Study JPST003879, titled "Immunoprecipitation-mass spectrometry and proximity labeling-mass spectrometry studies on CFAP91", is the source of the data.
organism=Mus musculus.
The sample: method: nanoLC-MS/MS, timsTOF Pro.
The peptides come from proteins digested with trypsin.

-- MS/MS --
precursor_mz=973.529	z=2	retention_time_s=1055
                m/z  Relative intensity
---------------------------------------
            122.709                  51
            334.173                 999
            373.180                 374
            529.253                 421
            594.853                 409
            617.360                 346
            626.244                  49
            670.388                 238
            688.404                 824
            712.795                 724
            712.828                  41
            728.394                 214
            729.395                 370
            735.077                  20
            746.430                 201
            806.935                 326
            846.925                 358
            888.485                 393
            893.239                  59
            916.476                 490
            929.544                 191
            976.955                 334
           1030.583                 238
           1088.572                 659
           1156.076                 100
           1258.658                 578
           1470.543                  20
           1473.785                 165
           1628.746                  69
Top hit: [+57.0215]-LYIGLAGLATDVQTVAQR
Assignment confidence: long shot, 30%
Neutral mass: 1945.043 Da
Fragment ions: 916.476 y(8); 1088.572 y(10); 1258.658 y(12); 806.935 y(16)++; 888.485 y(17)++; 334.173 b(2); 617.360 b(5); 688.404 b(6); 929.544 b(9); 1030.583 b(10); 1473.785 b(14); 670.388 b(6)-H2O